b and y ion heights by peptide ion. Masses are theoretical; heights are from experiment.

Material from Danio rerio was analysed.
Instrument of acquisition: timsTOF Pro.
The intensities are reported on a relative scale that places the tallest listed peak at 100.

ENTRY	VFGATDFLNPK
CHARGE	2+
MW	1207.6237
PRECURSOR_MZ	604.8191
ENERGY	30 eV
#mass  rel_int  annotation
244.17  69  y2
304.17  16  b3
358.21  89  y3
591.28  13  b6
618.36  51  y5
733.39  31  y6
834.44  41  y7
905.47  41  y8
962.49  100  y9

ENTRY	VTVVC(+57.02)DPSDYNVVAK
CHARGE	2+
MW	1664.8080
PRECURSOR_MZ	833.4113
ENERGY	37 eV
#mass  rel_int  annotation
201.12  32  b2
218.15  30  y2
300.19  100  b3
317.22  69  y3
399.26  50  b4
416.29  39  y4
530.33  31  y5
559.29  26  b5
674.32  84  b6
693.39  17  y6
771.37  14  b7
808.42  13  y7
895.45  15  y8
992.50  39  y9
1107.53  6  y10
1250.54  6  b11
1267.56  21  y11
1366.63  12  y12

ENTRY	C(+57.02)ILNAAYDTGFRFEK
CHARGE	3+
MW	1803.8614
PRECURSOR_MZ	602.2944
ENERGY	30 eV
#mass  rel_int  annotation
274.12  53  b2
387.21  35  b3
392.21  80  y6++
423.22  33  y3
442.73  62  y7++
500.25  63  y8++
501.25  13  b4
572.29  24  b5
579.32  28  y4
581.78  81  y9++
617.30  42  y10++
643.32  38  b6
652.82  100  y11++
709.84  96  y12++
766.38  39  y13++
783.41  27  y6
884.46  53  y7
999.49  72  y8
1162.55  28  y9
1304.63  18  y11

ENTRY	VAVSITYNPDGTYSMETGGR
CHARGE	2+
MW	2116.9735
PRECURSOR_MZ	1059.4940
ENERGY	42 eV
#mass  rel_int  annotation
232.14  17  y2
270.18  14  b3
357.21  28  b4
390.21  14  y4
470.30  18  b5
519.25  82  y5
571.34  63  b6
650.29  63  y6
734.41  14  b7
737.32  57  y7
848.45  100  b8
900.39  92  y8
945.50  14  b9
1001.44  45  y9
1058.46  14  y10
1060.53  34  b10
1218.60  35  b12
1270.54  91  y12
1381.66  15  b13
1384.58  77  y13
1648.69  57  y15

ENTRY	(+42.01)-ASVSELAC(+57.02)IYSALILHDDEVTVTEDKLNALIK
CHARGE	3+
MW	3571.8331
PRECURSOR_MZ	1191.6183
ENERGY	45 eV
#mass  rel_int  annotation
260.20  35  y2
300.16  81  b3
373.28  12  y3
387.19  67  b4
400.27  21  y7++
444.32  7  y4
516.23  33  b5
558.36  23  y5
572.83  36  y10++
622.37  34  y11++
629.31  100  b6
671.45  6  y6
672.89  42  y12++
700.35  84  b7
722.42  20  y13++
786.95  29  y14++
799.54  21  y7
844.46  33  y15++
860.38  37  b8
885.96  17  b16++
901.97  58  y16++
914.57  8  y8
970.50  28  y17++
973.47  6  b9
1027.04  38  y18++
1043.61  12  y9
1083.59  15  y19++
1115.04  25  b20++
1136.53  6  b10
1140.13  31  y20++
1144.66  32  y10
1165.56  12  b21++
1175.65  15  y21++
1219.16  6  y22++
1223.56  12  b11
1300.69  6  y23++
1357.24  17  y24++
1437.25  30  y25++
1472.77  39  y26++
1520.77  15  b14
1600.79  7  b29++
1637.35  34  y29++

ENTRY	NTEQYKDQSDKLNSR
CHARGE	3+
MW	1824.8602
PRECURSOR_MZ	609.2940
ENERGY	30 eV
#mass  rel_int  annotation
216.10  81  b2
309.19  50  y5++
345.14  18  b3
366.70  57  y6++
376.19  49  y3
410.22  31  y7++
440.20  67  b7++
473.20  43  b4
474.25  88  y8++
489.28  89  y4
504.23  58  b8++
531.76  99  y9++
595.81  99  y10++
605.25  82  b10++
617.37  100  y5
636.26  32  b5
669.30  85  b11++
677.34  83  y11++
732.40  42  y6
741.37  26  y12++
805.89  36  y13++
819.43  12  y7
856.42  74  y14++
879.38  32  b7
947.49  53  y8
1062.52  32  y9

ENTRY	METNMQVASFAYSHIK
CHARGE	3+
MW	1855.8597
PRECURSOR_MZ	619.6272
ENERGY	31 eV
#mass  rel_int  annotation
261.09  100  b2
362.14  50  b3
397.26  40  y3
433.23  66  y7++
476.18  76  b4
476.75  27  y8++
484.29  31  y4
512.27  17  y9++
607.22  49  b5
647.35  79  y5
691.35  73  y12++
718.39  21  y6
735.28  50  b6
798.90  59  y14++
863.42  46  y15++
865.46  37  y7
905.39  51  b8
952.49  81  y8
992.42  39  b9
1023.53  40  y9
1122.59  56  y10

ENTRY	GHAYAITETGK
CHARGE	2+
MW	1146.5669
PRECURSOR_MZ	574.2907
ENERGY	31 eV
#mass  rel_int  annotation
195.09  21  b2
266.12  100  b3
305.18  35  y3
429.19  38  b4
434.22  5  y4
500.23  5  b5
535.27  58  y5
613.31  12  b6
648.36  35  y6
714.36  12  b7
719.39  29  y7
843.40  8  b8
882.46  22  y8
953.49  11  y9
1001.47  11  b10

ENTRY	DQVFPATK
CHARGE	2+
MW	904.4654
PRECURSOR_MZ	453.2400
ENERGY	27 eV
#mass  rel_int  annotation
244.09  21  b2
248.16  25  y2
319.20  28  y3
343.16  9  b3
416.25  100  y4
563.32  51  y5
587.28  16  b5
662.39  60  y6

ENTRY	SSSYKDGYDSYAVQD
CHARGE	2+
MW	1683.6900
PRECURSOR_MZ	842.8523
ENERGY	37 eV
#mass  rel_int  annotation
262.10  64  y2
361.17  100  y3
432.21  60  y4
553.26  26  b5
595.27  12  y5
668.29  7  b6
682.30  9  y6
725.31  7  b7
797.33  31  y7
888.37  11  b8
960.39  17  y8
1003.40  7  b9
1017.42  7  y9
1090.43  7  b10
1253.50  7  b11
1324.53  7  b12
1423.60  18  y12

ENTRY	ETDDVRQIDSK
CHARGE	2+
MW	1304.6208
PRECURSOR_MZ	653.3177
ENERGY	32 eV
#mass  rel_int  annotation
234.14  100  y2
349.17  47  y3
461.15  45  b4
462.26  60  y4
560.22  63  b5
590.31  19  y5
716.32  27  b6
746.42  30  y6
844.38  29  b7
845.48  43  y7
957.46  20  b8
960.51  68  y8
1072.49  39  b9
1075.54  28  y9
1159.52  40  b10

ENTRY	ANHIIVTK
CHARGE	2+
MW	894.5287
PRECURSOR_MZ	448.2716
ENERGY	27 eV
#mass  rel_int  annotation
248.16  5  y2
323.15  100  b3
347.23  27  y3
436.23  78  b4
460.31  23  y4
549.31  40  b5
573.40  27  y5
648.38  7  b6
710.46  18  y6
749.43  5  b7
824.50  3  y7

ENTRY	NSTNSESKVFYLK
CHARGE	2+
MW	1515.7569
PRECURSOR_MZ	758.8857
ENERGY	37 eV
#mass  rel_int  annotation
202.08  46  b2
260.20  68  y2
303.13  38  b3
417.17  59  b4
423.26  59  y3
504.20  48  b5
570.33  58  y4
633.25  65  b6
669.40  44  y5
720.28  100  b7
797.49  15  y6
884.52  28  y7
947.44  65  b9
1013.57  45  y8
1094.51  51  b10
1100.60  38  y9
1214.64  72  y10
1257.57  34  b11
1315.69  15  y11
1370.66  31  b12

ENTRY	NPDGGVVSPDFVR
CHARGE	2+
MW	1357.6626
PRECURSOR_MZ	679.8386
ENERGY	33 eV
#mass  rel_int  annotation
274.19  15  y2
327.13  68  b3
384.15  71  b4
421.26  100  y3
441.17  35  b5
536.28  66  y4
540.24  85  b6
633.34  58  y5
639.31  84  b7
720.37  71  y6
726.34  61  b8
819.44  65  y7
918.50  58  y8
938.42  39  b10
975.53  35  y9
1032.55  52  y10
1147.57  34  y11
1184.56  65  b12